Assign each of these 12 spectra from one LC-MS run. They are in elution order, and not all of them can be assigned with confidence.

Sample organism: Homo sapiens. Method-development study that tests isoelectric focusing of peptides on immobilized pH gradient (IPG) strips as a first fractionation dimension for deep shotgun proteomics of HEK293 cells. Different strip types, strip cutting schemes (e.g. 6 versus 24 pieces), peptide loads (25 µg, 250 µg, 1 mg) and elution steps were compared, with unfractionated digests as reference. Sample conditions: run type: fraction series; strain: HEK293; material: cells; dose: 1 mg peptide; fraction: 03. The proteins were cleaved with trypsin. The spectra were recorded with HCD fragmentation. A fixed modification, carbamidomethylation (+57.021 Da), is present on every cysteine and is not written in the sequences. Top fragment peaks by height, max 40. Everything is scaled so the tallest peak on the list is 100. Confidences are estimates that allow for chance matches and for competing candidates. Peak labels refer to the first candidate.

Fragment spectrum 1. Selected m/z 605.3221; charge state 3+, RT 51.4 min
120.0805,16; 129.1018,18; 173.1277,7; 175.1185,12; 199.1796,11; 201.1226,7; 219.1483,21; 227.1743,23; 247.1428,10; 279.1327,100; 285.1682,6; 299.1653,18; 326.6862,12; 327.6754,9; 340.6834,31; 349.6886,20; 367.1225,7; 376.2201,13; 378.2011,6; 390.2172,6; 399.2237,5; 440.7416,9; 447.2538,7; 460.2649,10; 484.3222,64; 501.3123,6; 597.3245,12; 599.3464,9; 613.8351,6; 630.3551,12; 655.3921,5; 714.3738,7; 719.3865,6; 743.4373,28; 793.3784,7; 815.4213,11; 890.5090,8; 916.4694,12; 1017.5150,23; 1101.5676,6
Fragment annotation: 175.1185 y1, 484.3222 y4, 599.3464 y5, 714.3738 y6, 815.4213 y7, 916.4694 y8, 1017.5150 y9, 460.2649 b3, 597.3245 b4, 299.1653 b4^2+, 349.6886 b5^2+, 399.2237 b6^2+, 340.6834 b5-18^2+, 390.2172 b6-18^2+, 440.7416 b7-18^2+, 173.1277 internal-TV-28, 201.1226 internal-TV, 120.0805 imm(F)
Best candidate: (+43.01)-RIFHTVTTTDDPVIR
Conf.: secure
Monoisotopic mass: 1812.9482 Da
Intensity explained: 46%
Species: Homo sapiens

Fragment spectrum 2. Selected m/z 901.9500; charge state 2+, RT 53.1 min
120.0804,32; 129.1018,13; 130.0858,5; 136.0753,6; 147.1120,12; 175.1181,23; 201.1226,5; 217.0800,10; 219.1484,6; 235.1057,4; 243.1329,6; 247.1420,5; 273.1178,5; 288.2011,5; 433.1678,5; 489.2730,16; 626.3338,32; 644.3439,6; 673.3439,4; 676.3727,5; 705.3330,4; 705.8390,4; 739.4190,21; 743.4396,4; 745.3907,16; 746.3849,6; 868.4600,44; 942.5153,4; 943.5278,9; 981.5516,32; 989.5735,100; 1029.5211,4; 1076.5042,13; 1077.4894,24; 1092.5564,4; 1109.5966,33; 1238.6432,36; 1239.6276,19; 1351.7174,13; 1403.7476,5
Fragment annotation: 175.1181 y1, 288.2011 y2, 489.2730 y4, 626.3338 y5, 739.4190 y6, 868.4600 y7, 981.5516 y8, 1109.5966 y9, 1238.6432 y10, 1351.7174 y11, 676.3727 y11^2+, 235.1057 b2, 1092.5564 y9-17, 433.1678 b4-18, 705.3330 b12-18^2+, 705.8390 b12-17^2+, 201.1226 internal-SI, 217.0800 internal-SE, 243.1329 internal-EL, 120.0804 imm(F)
Best candidate: FSSELEQIELHNSIR via the M+1 peak
Conf.: probable
Monoisotopic mass: 1800.9006 Da
Intensity explained: 56%
Species: Homo sapiens

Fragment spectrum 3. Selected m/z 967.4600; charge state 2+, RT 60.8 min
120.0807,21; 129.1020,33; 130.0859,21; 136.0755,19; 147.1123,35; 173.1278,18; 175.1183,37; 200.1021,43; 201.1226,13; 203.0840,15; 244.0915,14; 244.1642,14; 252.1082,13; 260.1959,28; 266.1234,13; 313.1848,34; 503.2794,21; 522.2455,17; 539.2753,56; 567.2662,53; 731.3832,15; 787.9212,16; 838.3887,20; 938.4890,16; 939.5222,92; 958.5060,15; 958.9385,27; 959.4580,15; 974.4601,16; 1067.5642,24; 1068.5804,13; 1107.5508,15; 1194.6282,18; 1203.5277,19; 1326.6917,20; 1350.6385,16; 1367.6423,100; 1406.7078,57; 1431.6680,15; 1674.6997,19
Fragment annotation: 147.1123 y1, 260.1959 y2, 503.2794 y4, 731.3832 y6, 1107.5508 y9, 1367.6423 y11, 203.0840 b2, 567.2662 b5, 974.4601 b8, 1203.5277 b10, 1674.6997 b14, 129.1020 y1-18, 130.0859 y1-17, 1350.6385 y11-17, 539.2753 a5, 958.9385 parent-17^2+, 244.0915 internal-NQ(+0.98), 252.1082 internal-NH, 120.0807 imm(F), 136.0755 imm(Y)
Best candidate: MALNHPYFNDLDNQ(+0.98)IK
Conf.: favoured
Other candidates: MALNHPYFNDLDN(+0.98)QIK (outside chance)
The doubt is over which residue is modified.
Species: Homo sapiens

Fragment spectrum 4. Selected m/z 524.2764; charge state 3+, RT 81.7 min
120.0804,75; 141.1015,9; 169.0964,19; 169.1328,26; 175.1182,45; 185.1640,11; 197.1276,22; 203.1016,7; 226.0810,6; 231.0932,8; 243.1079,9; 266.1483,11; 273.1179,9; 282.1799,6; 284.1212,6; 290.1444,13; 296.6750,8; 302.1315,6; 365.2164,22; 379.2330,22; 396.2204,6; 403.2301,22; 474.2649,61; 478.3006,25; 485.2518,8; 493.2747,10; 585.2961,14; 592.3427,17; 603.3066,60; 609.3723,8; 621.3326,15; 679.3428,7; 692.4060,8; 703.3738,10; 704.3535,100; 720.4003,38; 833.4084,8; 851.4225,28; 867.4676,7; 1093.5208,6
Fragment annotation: 175.1182 y1, 290.1444 y2, 403.2301 y3, 474.2649 y4, 603.3066 y5, 704.3535 y6, 851.4225 y7, 1093.5208 y9, 197.1276 b2, 365.2164 b4, 478.3006 b5, 592.3427 b6, 720.4003 b7, 867.4676 b8, 273.1179 y2-17, 585.2961 y5-18, 833.4084 y7-18, 679.3428 y12-17^2+, 703.3738 b7-17, 169.1328 a2, 692.4060 a7, 141.1015 internal-PA-28, 169.0964 internal-PA, 243.1079 internal-NQ, 266.1483 internal-PPA, 282.1799 internal-PAI, 284.1212 internal-TQ(+0.98)A-18, 302.1315 internal-TQ(+0.98)A, 379.2330 internal-PPAI, 396.2204 internal-PAIN, 493.2747 internal-PPAIN, 621.3326 internal-PPAINQ, 120.0804 imm(F)
Best candidate: VPPAINQFTQ(+0.98)ALDR
Conf.: secure
Monoisotopic mass: 1569.8151 Da
Intensity explained: 93%
Species: Homo sapiens

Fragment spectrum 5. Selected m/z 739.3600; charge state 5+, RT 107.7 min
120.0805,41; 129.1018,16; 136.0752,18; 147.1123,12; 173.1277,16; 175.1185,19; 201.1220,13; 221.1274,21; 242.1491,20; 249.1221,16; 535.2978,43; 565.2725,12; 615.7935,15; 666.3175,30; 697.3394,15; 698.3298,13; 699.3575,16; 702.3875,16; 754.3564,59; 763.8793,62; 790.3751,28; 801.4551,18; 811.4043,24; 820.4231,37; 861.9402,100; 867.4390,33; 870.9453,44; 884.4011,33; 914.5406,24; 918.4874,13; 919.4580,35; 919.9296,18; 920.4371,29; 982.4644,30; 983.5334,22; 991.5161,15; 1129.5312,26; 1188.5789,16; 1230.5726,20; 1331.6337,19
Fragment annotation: 175.1185 y1, 697.3394 y6, 754.3564 y7, 867.4390 y8, 982.4644 y9, 1129.5312 y10, 565.2725 y10^2+, 1230.5726 y11, 615.7935 y11^2+, 1331.6337 y12, 666.3175 y12^2+, 790.3751 y14^2+, 884.4011 y16^2+, 919.9296 y17^2+, 535.2978 b5, 983.5334 b9, 699.3575 b13^2+, 763.8793 b14^2+, 820.4231 b15^2+, 870.9453 b16^2+, 991.5161 b19^2+, 861.9402 b16-18^2+, 918.4874 b17-18^2+, 221.1274 internal-TF-28, 242.1491 internal-IAG, 249.1221 internal-TF, 120.0805 imm(F), 920.4371 y17^2+ 13C
Best candidate: LGQHVPTLHPTSEELTIAGMTFTTFDLGGHEQAR via the M+1 peak
Conf.: probable
Monoisotopic mass: 3690.8100 Da
Intensity explained: 79%
Species: Homo sapiens

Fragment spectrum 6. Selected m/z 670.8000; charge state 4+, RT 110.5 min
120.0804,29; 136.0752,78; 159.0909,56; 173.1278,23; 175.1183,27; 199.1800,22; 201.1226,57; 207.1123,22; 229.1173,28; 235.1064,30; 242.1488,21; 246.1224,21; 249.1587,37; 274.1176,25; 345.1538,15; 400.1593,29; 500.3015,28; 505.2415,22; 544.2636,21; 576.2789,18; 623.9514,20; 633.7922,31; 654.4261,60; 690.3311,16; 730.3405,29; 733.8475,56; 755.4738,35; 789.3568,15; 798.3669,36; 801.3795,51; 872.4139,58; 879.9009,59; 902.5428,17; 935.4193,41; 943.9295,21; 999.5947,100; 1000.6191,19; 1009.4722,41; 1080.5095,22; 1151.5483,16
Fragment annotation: 175.1183 y1, 544.2636 y4, 730.3405 y5, 801.3795 y6, 872.4139 y7, 1009.4722 y8, 505.2415 y8^2+, 1080.5095 y9, 1151.5483 y10, 576.2789 y10^2+, 633.7922 y11^2+, 690.3311 y12^2+, 733.8475 y13^2+, 798.3669 y14^2+, 879.9009 y15^2+, 943.9295 y16^2+, 789.3568 y14-18^2+, 935.4193 y16-17^2+, 173.1278 internal-SL-28, 201.1226 internal-SL, 207.1123 internal-AY-28, 229.1173 internal-LD, 235.1064 internal-AY, 242.1488 internal-IQ, 246.1224 internal-SW-28, 274.1176 internal-SW, 345.1538 internal-SWA, 136.0752 imm(Y), 159.0909 imm(W)
Best candidate: GDSWAYIQYESLDAAHAAWTHMR via the M+1 peak
Conf.: favoured
Other candidates: GDSWAYIQ(+0.98)YESLDAAHAAWTHMR (outside chance)
Either deamidation, or the instrument picked a heavier isotope.
Species: Homo sapiens

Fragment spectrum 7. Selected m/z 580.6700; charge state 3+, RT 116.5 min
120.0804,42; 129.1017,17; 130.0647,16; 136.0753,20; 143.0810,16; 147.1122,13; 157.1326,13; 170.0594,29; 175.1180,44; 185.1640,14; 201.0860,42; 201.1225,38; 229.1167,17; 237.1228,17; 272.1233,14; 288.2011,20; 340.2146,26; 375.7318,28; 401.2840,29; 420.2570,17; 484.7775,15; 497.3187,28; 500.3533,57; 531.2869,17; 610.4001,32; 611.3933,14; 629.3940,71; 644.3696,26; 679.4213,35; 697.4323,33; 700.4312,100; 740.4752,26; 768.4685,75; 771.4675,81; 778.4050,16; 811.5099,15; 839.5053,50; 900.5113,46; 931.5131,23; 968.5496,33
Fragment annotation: 175.1180 y1, 288.2011 y2, 401.2840 y3, 500.3533 y4, 629.3940 y5, 700.4312 y6, 771.4675 y7, 900.5113 y8, 497.3187 b4, 610.4001 b5, 697.4323 b6, 768.4685 b7, 839.5053 b8, 420.2570 b8^2+, 968.5496 b9, 484.7775 b9^2+, 679.4213 b6-18, 340.2146 b6-18^2+, 375.7318 b7-18^2+, 740.4752 a7, 811.5099 a8, 143.0810 internal-AA, 201.0860 internal-AE, 201.1225 internal-LS, 229.1167 internal-EV, 272.1233 internal-AAE
Best candidate: RQVLLSAAEAAEVILR via the M+1 peak
Conf.: probable
Monoisotopic mass: 1738.0101 Da
Intensity explained: 78%
Species: Homo sapiens

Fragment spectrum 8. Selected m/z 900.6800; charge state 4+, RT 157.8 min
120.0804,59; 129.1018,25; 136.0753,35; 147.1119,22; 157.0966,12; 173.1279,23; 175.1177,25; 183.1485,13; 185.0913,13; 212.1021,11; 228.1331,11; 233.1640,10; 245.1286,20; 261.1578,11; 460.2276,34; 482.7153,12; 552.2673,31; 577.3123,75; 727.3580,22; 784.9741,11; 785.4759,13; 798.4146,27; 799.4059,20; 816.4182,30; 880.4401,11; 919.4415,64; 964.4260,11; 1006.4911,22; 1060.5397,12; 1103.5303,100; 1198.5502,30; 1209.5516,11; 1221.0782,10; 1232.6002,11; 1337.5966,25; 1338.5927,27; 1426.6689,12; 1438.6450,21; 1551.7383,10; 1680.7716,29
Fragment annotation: 147.1119 y1, 577.3123 y4, 919.4415 y7, 460.2276 y7^2+, 1006.4911 y8, 1103.5303 y9, 552.2673 y9^2+, 816.4182 b8, 1060.5397 b10, 129.1018 y1-18, 798.4146 b8-18, 799.4059 b8-17, 1551.7383 b29-18^2+, 157.0966 internal-PS-28, 185.0913 internal-PS, 212.1021 internal-NP, 245.1286 internal-PF, 120.0804 imm(F), 136.0753 imm(Y)
Best candidate: IGYNPATVPFVPISGWHGDN(+0.98)MLEPSPNMPWFK
Conf.: favoured
Other candidates: IGYNPATVPFVPISGWHGDNMLEPSPNMPWFK via the M+1 peak (outside chance)
Either deamidation, or the instrument picked a heavier isotope.
Species: Homo sapiens

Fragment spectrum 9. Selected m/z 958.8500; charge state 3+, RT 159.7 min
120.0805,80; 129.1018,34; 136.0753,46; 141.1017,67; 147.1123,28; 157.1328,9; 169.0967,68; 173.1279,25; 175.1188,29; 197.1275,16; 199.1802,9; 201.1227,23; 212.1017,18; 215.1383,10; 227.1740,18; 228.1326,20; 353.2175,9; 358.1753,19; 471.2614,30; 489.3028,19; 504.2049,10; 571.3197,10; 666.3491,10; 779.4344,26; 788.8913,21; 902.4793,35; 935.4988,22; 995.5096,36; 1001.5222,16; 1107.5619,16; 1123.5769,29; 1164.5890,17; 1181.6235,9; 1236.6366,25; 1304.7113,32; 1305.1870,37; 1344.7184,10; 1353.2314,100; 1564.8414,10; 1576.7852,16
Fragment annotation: 147.1123 y1, 666.3491 y5, 779.4344 y6, 995.5096 y8, 1123.5769 y9, 1236.6366 y10, 1564.8414 y13, 1304.7113 y24^2+, 1353.2314 y25^2+, 169.0967 b2, 129.1018 y1-18, 1344.7184 y25-17^2+, 141.1017 a2, 173.1279 internal-LS-28, 199.1802 internal-LL-28, 201.1227 internal-LS, 227.1740 internal-LL, 353.2175 internal-PLAA, 120.0805 imm(F)
Best candidate: APPPLAAALAHEAVSQLLQTDLSEFRK via the M+1 peak
Conf.: probable
Monoisotopic mass: 2872.5447 Da
Intensity explained: 60%
Species: Homo sapiens

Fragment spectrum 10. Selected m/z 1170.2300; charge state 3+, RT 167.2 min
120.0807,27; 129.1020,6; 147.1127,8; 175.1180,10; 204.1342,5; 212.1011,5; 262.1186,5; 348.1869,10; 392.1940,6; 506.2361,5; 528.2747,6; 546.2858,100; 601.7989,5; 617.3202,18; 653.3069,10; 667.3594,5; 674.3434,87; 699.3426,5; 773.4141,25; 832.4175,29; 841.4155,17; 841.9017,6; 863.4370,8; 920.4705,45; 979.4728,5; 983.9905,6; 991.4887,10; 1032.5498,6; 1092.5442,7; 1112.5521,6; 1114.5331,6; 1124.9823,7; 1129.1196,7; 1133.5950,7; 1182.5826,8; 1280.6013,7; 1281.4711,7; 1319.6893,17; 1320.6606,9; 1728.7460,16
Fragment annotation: 147.1127 y1, 204.1342 y2, 348.1869 y4, 546.2858 y6, 617.3202 y7, 674.3434 y8, 773.4141 y9, 920.4705 y10, 1133.5950 y12, 392.1940 b3, 653.3069 b5, 863.4370 b7, 991.4887 b8, 1092.5442 b9, 1319.6893 b11, 129.1020 y1-18, 528.2747 y6-18, 212.1011 internal-NP, 262.1186 internal-FN, 506.2361 internal-PFFN, 120.0807 imm(F)
Best candidate: FPFFNPIQTQVFNTVYNSDDNVFVGAPTGSGK via the M+1 peak
Conf.: favoured
Other candidates: FPFFNPIQTQVFNTVYN(+0.98)SDDNVFVGAPTGSGK (outside chance)
Either deamidation, or the instrument picked a heavier isotope.
Species: Homo sapiens

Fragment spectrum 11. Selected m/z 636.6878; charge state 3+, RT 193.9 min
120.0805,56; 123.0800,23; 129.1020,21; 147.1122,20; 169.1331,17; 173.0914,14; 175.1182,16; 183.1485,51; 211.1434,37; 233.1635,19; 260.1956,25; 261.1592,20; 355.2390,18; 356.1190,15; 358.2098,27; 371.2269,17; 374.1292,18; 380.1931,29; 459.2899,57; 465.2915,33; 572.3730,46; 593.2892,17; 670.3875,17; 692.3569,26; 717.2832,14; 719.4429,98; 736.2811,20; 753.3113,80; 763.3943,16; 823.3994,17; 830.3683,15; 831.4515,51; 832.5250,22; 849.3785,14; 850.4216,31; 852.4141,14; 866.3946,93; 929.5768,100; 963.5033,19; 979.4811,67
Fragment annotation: 147.1122 y1, 260.1956 y2, 459.2899 y4, 572.3730 y5, 719.4429 y6, 832.5250 y7, 929.5768 y8, 465.2915 y8^2+, 374.1292 b3, 753.3113 b6, 866.3946 b7, 979.4811 b8, 129.1020 y1-18, 371.2269 y3-17, 356.1190 b3-18, 736.2811 b6-17, 183.1485 internal-LP-28, 211.1434 internal-LP, 233.1635 internal-LF-28, 261.1592 internal-LF, 358.2098 internal-PLF, 380.1931 internal-IEH, 670.3875 internal-PLFLAQ, 120.0805 imm(F)
Best candidate: (+43.01)-DNTIEHLLPLFLAQLK
Conf.: secure
Monoisotopic mass: 1907.0516 Da
Intensity explained: 75%
Species: Homo sapiens

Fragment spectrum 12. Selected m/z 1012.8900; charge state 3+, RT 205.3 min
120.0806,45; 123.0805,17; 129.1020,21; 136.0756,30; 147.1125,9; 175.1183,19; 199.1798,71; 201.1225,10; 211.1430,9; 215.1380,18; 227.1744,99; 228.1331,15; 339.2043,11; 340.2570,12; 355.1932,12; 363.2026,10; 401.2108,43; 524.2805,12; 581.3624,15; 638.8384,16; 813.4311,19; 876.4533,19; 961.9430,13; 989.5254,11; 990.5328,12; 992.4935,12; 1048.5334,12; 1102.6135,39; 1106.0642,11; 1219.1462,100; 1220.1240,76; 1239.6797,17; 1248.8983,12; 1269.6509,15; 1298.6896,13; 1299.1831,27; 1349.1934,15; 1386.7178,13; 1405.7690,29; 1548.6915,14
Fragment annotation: 175.1183 y1, 401.2108 y3, 876.4533 y7, 989.5254 y8, 1102.6135 y9, 1239.6797 y10, 1219.1462 y20^2+, 1269.6509 y21^2+, 227.1744 b2, 340.2570 b3, 581.3624 b6-18, 199.1798 a2, 211.1430 internal-PL, 215.1380 internal-LT, 228.1331 internal-NL, 120.0806 imm(F), 990.5328 y8 13C
Best candidate: LLLTGTPLQNNLEELFHLLNFLTPER via the M+1 peak
Conf.: probable
Monoisotopic mass: 3034.6492 Da
Intensity explained: 58%